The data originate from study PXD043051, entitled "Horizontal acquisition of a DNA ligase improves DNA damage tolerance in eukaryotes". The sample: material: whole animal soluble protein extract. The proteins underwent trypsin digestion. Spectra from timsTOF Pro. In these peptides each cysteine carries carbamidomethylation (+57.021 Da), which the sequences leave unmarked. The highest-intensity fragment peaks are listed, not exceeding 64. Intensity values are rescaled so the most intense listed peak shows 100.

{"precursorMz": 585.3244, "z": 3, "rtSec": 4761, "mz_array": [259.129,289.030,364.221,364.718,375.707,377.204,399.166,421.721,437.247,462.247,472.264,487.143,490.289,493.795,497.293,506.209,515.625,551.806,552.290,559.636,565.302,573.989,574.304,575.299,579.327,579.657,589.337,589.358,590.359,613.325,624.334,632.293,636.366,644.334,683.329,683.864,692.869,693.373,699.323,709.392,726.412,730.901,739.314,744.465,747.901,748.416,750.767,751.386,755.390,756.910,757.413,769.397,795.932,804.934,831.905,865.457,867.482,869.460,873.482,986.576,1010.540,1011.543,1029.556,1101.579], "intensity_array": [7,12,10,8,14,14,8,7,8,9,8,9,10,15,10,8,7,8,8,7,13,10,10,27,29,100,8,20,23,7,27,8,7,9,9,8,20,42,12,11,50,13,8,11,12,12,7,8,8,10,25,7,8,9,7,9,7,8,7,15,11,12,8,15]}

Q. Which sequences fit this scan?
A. QLKPWDLFHVLTEK (confident, 99%)

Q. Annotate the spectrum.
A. precursor-NH3^3 = 579.657, y6 = 726.412, precursor-H2O^3 = 579.327, b10-NH3^2 = 624.334, y5 = 589.358, y11^2 = 692.869, y8^2 = 493.795, y8 = 986.576, y9 = 1101.579, y3 = 377.204, b6-H2O^2 = 375.707, b12-H2O^2 = 730.901, b8-NH3 = 1011.543, y12-H2O^2 = 747.901, y6-NH3 = 709.392, b8-H2O = 1010.540, y4 = 490.289, y12^2 = 756.910, b9-H2O^2 = 574.304, y10^2 = 644.334, y13-NH3^2 = 804.934, y11^3 = 462.247, b6-NH3 = 751.386, b13-NH3^2 = 795.932, y7^2 = 437.247, internal PWD = 399.166, y11-H2O^2 = 683.864, y7 = 873.482, y2-NH3 = 259.129